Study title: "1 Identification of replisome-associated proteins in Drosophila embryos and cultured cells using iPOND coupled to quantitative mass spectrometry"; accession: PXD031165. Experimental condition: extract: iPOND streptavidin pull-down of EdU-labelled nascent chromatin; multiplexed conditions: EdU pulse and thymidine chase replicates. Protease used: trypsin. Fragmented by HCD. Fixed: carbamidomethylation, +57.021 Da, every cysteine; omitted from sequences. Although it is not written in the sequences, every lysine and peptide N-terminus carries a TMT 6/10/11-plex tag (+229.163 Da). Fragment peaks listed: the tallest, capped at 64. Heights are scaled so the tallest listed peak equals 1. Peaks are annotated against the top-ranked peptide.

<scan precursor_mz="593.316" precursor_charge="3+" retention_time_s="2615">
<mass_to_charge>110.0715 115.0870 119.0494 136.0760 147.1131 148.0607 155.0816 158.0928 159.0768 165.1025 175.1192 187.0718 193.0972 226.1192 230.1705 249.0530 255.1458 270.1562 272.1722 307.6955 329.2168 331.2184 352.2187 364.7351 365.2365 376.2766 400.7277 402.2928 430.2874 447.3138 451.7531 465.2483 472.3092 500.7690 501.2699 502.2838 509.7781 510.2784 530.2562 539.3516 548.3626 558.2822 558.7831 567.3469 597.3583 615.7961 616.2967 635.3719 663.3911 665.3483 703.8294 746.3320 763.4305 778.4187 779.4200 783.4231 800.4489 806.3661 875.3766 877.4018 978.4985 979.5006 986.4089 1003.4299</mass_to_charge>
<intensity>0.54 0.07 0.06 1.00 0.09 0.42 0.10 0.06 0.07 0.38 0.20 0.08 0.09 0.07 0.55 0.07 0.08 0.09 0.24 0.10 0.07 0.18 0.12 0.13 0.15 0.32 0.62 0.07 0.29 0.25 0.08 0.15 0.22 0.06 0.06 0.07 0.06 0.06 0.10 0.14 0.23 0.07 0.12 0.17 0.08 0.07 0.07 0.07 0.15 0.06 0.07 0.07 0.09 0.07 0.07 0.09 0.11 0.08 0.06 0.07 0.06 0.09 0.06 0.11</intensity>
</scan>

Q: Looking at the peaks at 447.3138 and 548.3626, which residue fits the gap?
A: The residue mass of threonine (T) is 101.0477, which matches the gap of 101.0488.

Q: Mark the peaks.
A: 400.7277: b5++, 230.1705: tag ion, 376.2766: y1, 430.2874: y2-NH3, 447.3138: y2, 548.3626: y3, 663.3911: y4, 465.2483: b6++, 800.4489: b5, 307.6955: b3++, 783.4231: b5-NH3, 597.3583: b3-NH3, 778.4187: y5, 558.2822: b8++, 616.2967: b9++ M+1, 615.7961: b9++, 978.4985: y7, 501.2699: b7++ M+1, 500.7690: b7++

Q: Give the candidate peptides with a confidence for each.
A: RVEADEADDTAK
Reliability: near certain, 99%

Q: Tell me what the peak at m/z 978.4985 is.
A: Identity of m/z 978.4985: y7 - the last 7 residues (EADDTAK), charge 1+.

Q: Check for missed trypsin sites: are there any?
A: Yes; the enzyme missed 1, after R1.

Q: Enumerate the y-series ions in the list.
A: y1, y2, y3, y4, y5 and y7.